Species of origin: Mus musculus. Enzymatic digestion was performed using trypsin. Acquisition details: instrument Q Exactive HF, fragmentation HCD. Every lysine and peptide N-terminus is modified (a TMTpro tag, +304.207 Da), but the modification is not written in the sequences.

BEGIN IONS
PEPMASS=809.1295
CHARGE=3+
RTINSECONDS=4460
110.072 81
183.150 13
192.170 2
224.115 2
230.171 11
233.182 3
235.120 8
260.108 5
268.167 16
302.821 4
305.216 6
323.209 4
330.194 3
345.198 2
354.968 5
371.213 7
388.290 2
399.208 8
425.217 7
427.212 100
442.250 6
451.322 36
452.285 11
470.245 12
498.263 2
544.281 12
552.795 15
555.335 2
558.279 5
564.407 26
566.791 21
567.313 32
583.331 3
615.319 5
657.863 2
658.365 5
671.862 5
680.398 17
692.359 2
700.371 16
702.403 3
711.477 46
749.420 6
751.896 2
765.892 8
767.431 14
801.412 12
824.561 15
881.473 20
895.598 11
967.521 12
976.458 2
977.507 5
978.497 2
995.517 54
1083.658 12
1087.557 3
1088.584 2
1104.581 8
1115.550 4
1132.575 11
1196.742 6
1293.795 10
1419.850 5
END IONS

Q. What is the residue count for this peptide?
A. Peptide length = 16 residues.

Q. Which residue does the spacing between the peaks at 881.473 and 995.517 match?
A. The observed gap, 114.044, agrees with the residue mass of asparagine (N), 114.043.

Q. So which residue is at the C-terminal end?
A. K, that is, lysine.

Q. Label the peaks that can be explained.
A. y1 = 451.32 | y2 = 564.41 | y3 = 711.48 | y4 = 824.56 | y5 = 895.60 | y7 = 1083.66 | y8 = 1196.74 | y9 = 1293.80 | b1 = 452.29 | b2 = 567.31 | b3 = 680.40 | b4 = 767.43 | b5 = 881.47 | b6 = 995.52 | b7 = 1132.58 | b7²⁺ = 566.79 | b8²⁺ = 615.32 | b9²⁺ = 671.86 | b10²⁺ = 700.37 | b11²⁺ = 765.89 | b12²⁺ = 801.41 | b4-H2O = 749.42 | b6-H2O = 977.51 | b6-NH3 = 978.50 | b7-NH3 = 1115.55 | b7-NH3²⁺ = 558.28 | a6 = 967.52 | a7 = 1104.58 | internal HP = 235.12 | internal GMA = 260.11 | internal PLG = 268.17 | internal PLGM = 399.21 | internal PLGMA = 470.25 | internal PLGMAI = 583.33 | imm. H = 110.07 | tag ion = 305.22

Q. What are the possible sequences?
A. FDLSNNHPLGMAIFLK
Confidence in the match: 99%

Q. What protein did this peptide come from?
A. Fatty acid synthase (Fasn, P19096), residues 1765 to 1780.

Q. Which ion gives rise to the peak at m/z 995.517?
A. Identity of m/z 995.517: b6 - the first 6 residues (FDLSNN), charge 1+.

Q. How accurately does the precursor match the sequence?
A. Computed m/z 809.1234, giving +7.5 ppm error.